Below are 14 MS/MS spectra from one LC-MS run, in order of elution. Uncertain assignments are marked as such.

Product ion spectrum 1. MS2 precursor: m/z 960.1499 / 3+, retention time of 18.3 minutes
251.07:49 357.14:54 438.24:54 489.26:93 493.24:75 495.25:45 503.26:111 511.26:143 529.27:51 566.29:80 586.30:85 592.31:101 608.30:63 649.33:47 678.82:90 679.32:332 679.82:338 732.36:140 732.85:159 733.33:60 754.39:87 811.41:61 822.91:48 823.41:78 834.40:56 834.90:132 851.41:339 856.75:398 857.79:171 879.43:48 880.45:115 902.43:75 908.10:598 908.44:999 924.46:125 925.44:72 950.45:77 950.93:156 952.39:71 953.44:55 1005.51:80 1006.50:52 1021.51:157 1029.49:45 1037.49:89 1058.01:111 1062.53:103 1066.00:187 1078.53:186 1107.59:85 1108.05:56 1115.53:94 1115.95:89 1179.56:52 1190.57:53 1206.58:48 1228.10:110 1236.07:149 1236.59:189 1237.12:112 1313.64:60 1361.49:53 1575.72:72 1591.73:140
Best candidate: unknown

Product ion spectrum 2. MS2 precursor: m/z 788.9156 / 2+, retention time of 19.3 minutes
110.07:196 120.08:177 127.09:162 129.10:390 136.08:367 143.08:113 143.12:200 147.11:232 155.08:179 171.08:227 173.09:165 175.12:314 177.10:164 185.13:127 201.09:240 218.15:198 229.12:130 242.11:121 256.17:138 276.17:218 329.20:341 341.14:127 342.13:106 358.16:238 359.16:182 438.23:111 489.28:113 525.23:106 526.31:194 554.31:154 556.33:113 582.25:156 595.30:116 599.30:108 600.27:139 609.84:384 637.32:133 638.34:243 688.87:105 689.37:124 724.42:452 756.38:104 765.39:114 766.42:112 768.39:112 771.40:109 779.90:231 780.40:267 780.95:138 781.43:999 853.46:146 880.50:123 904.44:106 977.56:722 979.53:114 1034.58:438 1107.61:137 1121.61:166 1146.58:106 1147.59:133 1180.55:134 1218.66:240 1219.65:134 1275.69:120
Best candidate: GE(me)TGPSGPVGPAGAVGPR, 0.90
Modifications: methylation on E2 | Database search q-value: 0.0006 | Residues whose order the peaks leave open: G1-E2, P11-A12, G13-V15, G16-P17
What each peak is:
127.09: internal-GP-CO
155.08: internal-GP
173.09: a(2)
175.12: y(1)
201.09: b(2)
329.20: y(3)
341.14: b(4)-H2O
359.16: b(4)
489.28: y(11)++
525.23: b(6)-H2O
556.33: y(6)
582.25: b(7)-H2O
600.27: b(7)
609.84: y(14)++
638.34: y(15)++
688.87: y(16)++
689.37: y(16)++ iso1
724.42: y(8)
779.90: p-H2O++
780.40: p-NH3++
781.43: y(9)
880.50: y(10)
977.56: y(11)
1034.58: y(12)
1121.61: y(13)
1218.66: y(14)
1275.69: y(15)

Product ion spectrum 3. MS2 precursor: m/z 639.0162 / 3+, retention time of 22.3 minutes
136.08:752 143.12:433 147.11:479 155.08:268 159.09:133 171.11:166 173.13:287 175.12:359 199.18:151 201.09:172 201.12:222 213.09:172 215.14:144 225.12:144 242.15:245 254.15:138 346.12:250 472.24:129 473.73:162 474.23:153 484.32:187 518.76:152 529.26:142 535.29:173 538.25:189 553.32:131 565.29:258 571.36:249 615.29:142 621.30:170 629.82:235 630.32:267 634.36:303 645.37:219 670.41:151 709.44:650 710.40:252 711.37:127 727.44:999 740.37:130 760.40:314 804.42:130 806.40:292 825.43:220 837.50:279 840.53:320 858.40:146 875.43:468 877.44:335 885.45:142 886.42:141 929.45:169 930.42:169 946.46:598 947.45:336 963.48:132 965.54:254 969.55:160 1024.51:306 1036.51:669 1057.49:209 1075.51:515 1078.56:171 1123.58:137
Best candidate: K(me)ILDSVGIEADDDRLNK, 0.90
Modifications: methylation on K1 | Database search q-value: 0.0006 | Residues whose order the peaks leave open: K1-V6, D13-N16
What each peak is:
147.11: y(1)
473.73: y(8)++
538.25: y(9)++
645.37: y(5)
670.41: b(6)
710.40: b(7)-NH3
727.44: b(7)
760.40: y(6)
840.53: b(8)
858.40: y(7)-NH3
875.43: y(7)
946.46: y(8)
969.55: b(9)
1057.49: y(9)-H2O
1075.51: y(9)

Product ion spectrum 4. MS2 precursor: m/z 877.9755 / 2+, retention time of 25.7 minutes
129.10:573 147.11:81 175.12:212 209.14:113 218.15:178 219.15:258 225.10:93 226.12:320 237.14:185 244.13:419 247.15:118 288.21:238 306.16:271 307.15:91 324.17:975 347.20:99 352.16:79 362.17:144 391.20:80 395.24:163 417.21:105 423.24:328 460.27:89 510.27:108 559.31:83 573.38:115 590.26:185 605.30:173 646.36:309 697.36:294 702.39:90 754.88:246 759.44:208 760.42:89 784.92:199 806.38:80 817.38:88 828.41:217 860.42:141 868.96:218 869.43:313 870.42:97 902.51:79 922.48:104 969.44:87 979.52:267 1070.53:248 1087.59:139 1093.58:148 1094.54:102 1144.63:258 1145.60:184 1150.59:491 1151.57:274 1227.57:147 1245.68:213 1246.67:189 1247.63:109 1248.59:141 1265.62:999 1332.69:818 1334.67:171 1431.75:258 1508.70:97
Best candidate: VSHVSTGGGASLELLE(me)GK, 0.45
What each peak is:
129.10: y(1)-H2O
147.11: y(1)
306.16: b(3)-H2O
324.17: b(3)
347.20: y(3)
395.24: a(4)
423.24: b(4)
460.27: y(4)
510.27: b(5)
784.92: y(16)++
868.96: p-H2O++
902.51: y(8)
1087.59: y(11)
1144.63: y(12)
1245.68: y(13)
1332.69: y(14)
1431.75: y(15)

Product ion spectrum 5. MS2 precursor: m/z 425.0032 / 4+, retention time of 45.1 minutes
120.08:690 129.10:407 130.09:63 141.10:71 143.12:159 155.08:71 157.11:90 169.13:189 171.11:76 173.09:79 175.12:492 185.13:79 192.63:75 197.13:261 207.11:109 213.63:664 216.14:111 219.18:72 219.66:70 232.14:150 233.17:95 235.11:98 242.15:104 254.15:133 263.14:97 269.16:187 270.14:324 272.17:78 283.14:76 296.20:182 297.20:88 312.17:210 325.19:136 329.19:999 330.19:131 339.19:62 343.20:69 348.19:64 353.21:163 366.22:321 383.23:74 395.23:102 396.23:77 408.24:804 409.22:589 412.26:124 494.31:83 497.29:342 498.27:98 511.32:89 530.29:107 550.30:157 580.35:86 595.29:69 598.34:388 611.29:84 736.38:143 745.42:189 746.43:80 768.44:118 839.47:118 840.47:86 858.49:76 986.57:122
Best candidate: SKPVVSFIAGLTAPPGR, 0.99
Modifications: none | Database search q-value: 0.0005 | Residues whose order the peaks leave open: S1-K2, P3-V4, S6-F7
What each peak is:
120.08: imm F
143.12: internal-GL-CO
155.08: internal-PG
157.11: y(1)-H2O
169.13: internal-PV-CO
171.11: internal-GL
173.09: internal-TA
175.12: y(1)
185.13: internal-IA
197.13: internal-PV
207.11: internal-SF-CO
213.63: y(4)++
216.14: b(2)
232.14: y(2)
235.11: internal-SF
242.15: internal-IAG
296.20: internal-PVV
312.17: y(3)-NH3
329.19: y(3)
343.20: internal-AGLT
395.23: b(4)-NH3
408.24: y(4)-H2O
409.22: y(4)-NH3
412.26: b(4)
494.31: b(5)-NH3
497.29: y(5)
511.32: b(5)
580.35: b(6)-H2O
598.34: y(6)
745.42: b(7)
768.44: y(8)
839.47: y(9)
986.57: b(10)

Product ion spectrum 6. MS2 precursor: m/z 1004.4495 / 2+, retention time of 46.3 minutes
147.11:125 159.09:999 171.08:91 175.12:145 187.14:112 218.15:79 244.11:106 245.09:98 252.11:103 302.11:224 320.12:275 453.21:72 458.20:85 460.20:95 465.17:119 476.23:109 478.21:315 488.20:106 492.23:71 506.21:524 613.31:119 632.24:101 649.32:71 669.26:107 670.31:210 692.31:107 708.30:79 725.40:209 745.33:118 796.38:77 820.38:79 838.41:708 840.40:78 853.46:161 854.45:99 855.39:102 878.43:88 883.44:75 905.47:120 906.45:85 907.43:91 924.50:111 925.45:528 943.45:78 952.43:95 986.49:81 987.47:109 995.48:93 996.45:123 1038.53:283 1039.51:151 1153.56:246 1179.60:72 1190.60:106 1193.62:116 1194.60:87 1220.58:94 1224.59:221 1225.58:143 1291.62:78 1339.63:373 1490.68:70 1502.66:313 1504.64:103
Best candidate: (fo)-FSGWYDADLSPAGHEEAK, 0.90
Modifications: formylation on the N-terminus | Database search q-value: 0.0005 | Residues whose order the peaks leave open: F1-G3, P11-A12, G13-H14
What each peak is:
147.11: y(1)
159.09: imm W
218.15: y(2)
244.11: internal-GW
245.09: b(2)-H2O
302.11: b(3)-H2O
320.12: b(3)
465.17: internal-YDAD
476.23: y(4)
478.21: a(4)
488.20: b(4)-H2O
506.21: b(4)
669.26: b(5)
670.31: y(6)
820.38: y(8)-H2O
838.41: y(8)
907.43: y(9)-H2O
925.45: y(9)
1038.53: y(10)
1153.56: y(11)
1224.59: y(12)
1339.63: y(13)
1502.66: y(14)

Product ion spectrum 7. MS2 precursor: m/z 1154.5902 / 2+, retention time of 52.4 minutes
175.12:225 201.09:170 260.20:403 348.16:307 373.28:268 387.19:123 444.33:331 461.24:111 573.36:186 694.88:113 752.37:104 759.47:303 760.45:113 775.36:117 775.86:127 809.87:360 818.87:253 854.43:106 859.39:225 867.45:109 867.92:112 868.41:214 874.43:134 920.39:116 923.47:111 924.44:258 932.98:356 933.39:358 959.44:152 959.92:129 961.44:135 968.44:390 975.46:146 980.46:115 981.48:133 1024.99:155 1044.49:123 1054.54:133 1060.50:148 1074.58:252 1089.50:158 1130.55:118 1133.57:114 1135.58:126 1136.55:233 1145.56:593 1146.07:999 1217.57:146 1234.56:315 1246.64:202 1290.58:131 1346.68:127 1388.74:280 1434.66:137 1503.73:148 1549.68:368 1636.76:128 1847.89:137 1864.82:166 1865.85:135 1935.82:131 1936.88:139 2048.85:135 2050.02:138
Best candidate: EAFLNTEDK(me)GDSLDSVEALIK, 0.85
Modifications: methylation on K9 | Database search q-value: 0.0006 | Residues whose order the peaks leave open: E1-A2, T6-D8, G10-D11, S12-L13, I20-K21
What each peak is:
201.09: b(2)
260.20: y(2)
348.16: b(3)
373.28: y(3)
387.19: internal-EDK(me)
461.24: b(4)
573.36: y(5)
694.88: y(13)++
759.47: y(7)
775.36: b(14)++
775.86: b(14)++ iso1
809.87: b(15)-H2O++
818.87: b(15)++
859.39: b(16)-H2O++
867.45: y(16)++
868.41: b(16)++
920.39: b(8)
959.44: b(18)-H2O++
959.92: b(18)-NH3++
968.44: b(18)++
1024.99: b(19)++
1044.49: b(9)-H2O
1054.54: y(19)++
1145.56: p-H2O++
1146.07: p-NH3++
1234.56: b(11)
1246.64: y(12)
1388.74: y(13)
1434.66: b(13)
1549.68: b(14)
1636.76: b(15)
1847.89: y(17)
1864.82: b(17)

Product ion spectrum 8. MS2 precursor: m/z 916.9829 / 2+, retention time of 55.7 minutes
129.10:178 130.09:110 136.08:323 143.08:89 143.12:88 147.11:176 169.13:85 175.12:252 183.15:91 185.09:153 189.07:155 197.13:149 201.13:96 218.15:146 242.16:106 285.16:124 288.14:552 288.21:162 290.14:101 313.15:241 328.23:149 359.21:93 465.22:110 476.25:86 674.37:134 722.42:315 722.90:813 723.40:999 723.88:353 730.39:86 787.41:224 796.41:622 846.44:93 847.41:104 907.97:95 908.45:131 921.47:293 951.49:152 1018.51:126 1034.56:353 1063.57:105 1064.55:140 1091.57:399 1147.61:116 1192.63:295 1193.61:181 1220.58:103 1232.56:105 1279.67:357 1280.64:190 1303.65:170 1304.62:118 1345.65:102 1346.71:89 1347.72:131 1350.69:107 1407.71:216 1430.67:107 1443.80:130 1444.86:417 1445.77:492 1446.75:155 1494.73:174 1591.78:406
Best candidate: no reliable match

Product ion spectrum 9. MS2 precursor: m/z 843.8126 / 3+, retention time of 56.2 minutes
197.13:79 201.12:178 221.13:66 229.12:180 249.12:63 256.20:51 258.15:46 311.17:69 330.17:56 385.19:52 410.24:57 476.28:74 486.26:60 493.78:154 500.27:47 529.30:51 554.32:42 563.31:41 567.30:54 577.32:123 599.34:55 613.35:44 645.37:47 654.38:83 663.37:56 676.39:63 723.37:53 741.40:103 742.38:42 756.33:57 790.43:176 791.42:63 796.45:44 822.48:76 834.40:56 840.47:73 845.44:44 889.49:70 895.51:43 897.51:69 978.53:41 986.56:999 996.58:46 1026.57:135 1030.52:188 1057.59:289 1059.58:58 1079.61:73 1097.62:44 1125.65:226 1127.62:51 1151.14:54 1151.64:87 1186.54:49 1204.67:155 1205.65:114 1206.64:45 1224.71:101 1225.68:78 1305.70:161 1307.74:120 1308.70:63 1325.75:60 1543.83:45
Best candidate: VETGVLK(me)PGMVVTFAPVNVTTEVK, 0.80
What each peak is:
197.13: internal-PV
201.12: a(2)
221.13: internal-TF-CO
229.12: b(2)
249.12: internal-TF
256.20: internal-LK(me)
258.15: internal-TGV
311.17: internal-PVN
410.24: internal-PVNV
486.26: b(5)
493.78: y(9)++
529.30: y(10)++
554.32: b(11)-H2O++
577.32: y(5)
599.34: b(6)
654.38: b(13)-H2O++
663.37: b(13)++
676.39: y(6)
790.43: y(7)
889.49: y(8)
895.51: b(9)
986.56: y(9)
1026.57: b(10)
1057.59: y(10)
1125.65: b(11)
1151.14: y(22)++
1151.64: y(22)++ iso1
1204.67: y(11)
1224.71: b(12)
1305.70: y(12)
1307.74: b(13)-H2O
1325.75: b(13)
1543.83: b(15)

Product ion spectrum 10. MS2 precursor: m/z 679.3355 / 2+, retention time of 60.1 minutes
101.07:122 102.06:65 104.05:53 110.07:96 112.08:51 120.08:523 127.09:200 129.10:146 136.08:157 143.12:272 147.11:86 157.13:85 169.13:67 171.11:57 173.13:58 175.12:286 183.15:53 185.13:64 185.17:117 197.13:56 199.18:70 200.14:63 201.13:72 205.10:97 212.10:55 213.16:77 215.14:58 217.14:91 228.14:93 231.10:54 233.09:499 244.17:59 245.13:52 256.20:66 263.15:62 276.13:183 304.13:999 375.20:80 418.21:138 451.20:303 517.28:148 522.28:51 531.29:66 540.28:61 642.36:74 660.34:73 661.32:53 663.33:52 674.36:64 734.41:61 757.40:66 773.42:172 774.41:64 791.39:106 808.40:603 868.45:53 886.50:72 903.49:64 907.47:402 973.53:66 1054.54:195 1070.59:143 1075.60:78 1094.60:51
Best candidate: (fo)-GFAFVQYVNER, 0.85
Modifications: formylation on the N-terminus | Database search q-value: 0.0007 | Residues whose order the peaks leave open: G1-F2, Q6-Y7, N9-E10
What each peak is:
101.07: imm Q
102.06: imm E
120.08: imm F
136.08: imm Y
175.12: y(1)
200.14: internal-VQ-CO
205.10: a(2)
228.14: internal-VQ
233.09: b(2)
276.13: a(3)
304.13: b(3)
375.20: internal-FVQ
418.21: y(3)
451.20: b(4)
517.28: y(4)
808.40: y(6)
907.47: y(7)
1054.54: y(8)

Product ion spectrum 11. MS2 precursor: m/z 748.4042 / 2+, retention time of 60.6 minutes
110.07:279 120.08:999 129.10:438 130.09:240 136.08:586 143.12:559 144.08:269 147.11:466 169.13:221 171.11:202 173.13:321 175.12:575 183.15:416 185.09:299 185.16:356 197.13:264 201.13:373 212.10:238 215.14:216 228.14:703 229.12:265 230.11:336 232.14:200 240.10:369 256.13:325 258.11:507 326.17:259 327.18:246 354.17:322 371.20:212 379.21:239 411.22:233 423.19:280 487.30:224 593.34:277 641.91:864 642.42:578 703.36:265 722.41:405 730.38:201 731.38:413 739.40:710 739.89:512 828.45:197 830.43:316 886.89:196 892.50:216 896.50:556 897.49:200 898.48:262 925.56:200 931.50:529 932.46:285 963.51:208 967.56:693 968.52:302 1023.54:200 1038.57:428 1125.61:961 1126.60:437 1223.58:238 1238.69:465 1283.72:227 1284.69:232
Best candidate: QEISAAFK(fo)TLFGR, 0.90
Modifications: formylation on K8 | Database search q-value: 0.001 | Residues whose order the peaks leave open: Q1-E2, F7-K8, T9-L10
What each peak is:
120.08: imm F
175.12: y(1)
230.11: a(2)
232.14: y(2)
240.10: b(2)-H2O
258.11: b(2)
354.17: b(3)-NH3
371.20: b(3)
379.21: y(3)
593.34: y(5)
739.40: p-H2O++
739.89: p-NH3++
896.50: y(7)
967.56: y(8)
1038.57: y(9)
1125.61: y(10)
1238.69: y(11)

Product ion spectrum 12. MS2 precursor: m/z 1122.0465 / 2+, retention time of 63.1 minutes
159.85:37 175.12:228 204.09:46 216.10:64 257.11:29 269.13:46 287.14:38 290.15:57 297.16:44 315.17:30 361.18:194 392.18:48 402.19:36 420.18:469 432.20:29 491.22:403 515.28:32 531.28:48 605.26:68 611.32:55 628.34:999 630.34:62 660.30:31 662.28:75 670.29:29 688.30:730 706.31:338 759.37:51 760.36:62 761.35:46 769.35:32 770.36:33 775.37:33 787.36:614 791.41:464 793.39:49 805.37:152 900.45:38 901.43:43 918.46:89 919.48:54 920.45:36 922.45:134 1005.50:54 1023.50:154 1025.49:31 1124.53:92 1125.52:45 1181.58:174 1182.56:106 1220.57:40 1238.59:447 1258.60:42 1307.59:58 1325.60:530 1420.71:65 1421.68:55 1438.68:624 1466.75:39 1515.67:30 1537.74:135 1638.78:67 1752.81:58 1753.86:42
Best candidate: (fo)-DLYANTVLSGGTTMYPGIADR, 0.90
Modifications: formylation on the N-terminus | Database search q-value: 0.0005 | Residues whose order the peaks leave open: D1-L2, G17-I18
What each peak is:
175.12: y(1)
216.10: internal-NT
257.11: b(2)
269.13: internal-ANT-H2O
287.14: internal-ANT
290.15: y(2)
361.18: y(3)
392.18: a(3)
420.18: b(3)
491.22: b(4)
531.28: y(5)
605.26: b(5)
611.32: y(6)-NH3
628.34: y(6)
688.30: b(6)-H2O
706.31: b(6)
787.36: b(7)-H2O
791.41: y(7)
805.37: b(7)
900.45: b(8)-H2O
901.43: b(8)-NH3
918.46: b(8)
922.45: y(8)
1005.50: b(9)
1023.50: y(9)
1124.53: y(10)
1181.58: y(11)
1220.57: b(12)
1238.59: y(12)
1307.59: y(13)-H2O
1325.60: y(13)
1420.71: y(14)-H2O
1421.68: y(14)-NH3
1438.68: y(14)
1537.74: y(15)

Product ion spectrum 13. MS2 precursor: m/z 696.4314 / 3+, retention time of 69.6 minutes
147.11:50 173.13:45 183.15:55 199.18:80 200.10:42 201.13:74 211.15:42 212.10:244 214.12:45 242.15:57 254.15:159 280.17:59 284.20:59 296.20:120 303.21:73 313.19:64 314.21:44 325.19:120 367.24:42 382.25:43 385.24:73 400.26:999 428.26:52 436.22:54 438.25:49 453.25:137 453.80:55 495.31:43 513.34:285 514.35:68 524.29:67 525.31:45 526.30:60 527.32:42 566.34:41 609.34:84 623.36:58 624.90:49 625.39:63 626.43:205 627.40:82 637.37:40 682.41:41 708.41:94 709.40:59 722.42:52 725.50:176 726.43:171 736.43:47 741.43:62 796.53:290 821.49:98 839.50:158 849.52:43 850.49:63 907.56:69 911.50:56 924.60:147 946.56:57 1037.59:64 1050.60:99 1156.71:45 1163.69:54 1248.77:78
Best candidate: VTIAQGGVLPNIQAVLLPK(fo)K, 0.90
Modifications: formylation on K19 | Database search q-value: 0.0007 | Residues whose order the peaks leave open: V1-T2, Q5-L9, P10-N11
What each peak is:
147.11: y(1)
173.13: a(2)
183.15: internal-LP-CO
200.10: internal-AQ
201.13: b(2)
211.15: internal-LP
212.10: internal-PN
214.12: internal-GGV
242.15: internal-IQ
254.15: internal-PK(fo)
284.20: internal-AVL
296.20: b(3)-H2O
303.21: y(2)
313.19: internal-IAQ
314.21: b(3)
367.24: b(4)-H2O
385.24: b(4)
400.26: y(3)
453.25: internal-PNIQ
513.34: y(4)
609.34: b(7)-H2O
623.36: internal-PNIQAV
626.43: y(5)
708.41: b(8)-H2O
709.40: b(8)-NH3
725.50: y(6)
796.53: y(7)
821.49: b(9)-H2O
839.50: b(9)
907.56: y(8)-NH3
924.60: y(8)
1050.60: b(11)
1163.69: b(12)
1248.77: y(11)

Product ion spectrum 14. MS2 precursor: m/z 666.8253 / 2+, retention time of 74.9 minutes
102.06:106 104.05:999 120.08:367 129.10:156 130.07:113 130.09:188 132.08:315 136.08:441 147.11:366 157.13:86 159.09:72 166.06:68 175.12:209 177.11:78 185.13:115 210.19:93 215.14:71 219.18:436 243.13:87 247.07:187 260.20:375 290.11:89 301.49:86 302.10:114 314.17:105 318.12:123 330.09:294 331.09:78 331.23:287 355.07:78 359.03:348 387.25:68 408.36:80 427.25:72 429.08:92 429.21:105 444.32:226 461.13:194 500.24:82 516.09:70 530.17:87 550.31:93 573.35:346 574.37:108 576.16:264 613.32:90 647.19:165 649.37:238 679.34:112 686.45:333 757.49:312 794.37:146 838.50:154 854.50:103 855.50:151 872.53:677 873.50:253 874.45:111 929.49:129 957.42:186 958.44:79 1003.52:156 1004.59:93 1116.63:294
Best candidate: C(pyrocam)WMDALELALK, 0.75
What each peak is:
102.06: imm E
104.05: imm M
129.10: y(1)-H2O
130.09: y(1)-NH3
147.11: y(1)
159.09: imm W
260.20: y(2)
302.10: a(2)
314.17: internal-ALE
330.09: b(2)
331.23: y(3)
444.32: y(4)
461.13: b(3)
573.35: y(5)
576.16: b(4)
647.19: b(5)
686.45: y(6)
757.49: y(7)
854.50: y(8)-H2O

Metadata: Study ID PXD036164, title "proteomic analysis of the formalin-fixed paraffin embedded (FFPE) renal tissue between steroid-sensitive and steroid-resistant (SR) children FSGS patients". Species: Homo sapiens. The protein sample was treated with trypsin for digestion. Setup: Q Exactive HF, HCD.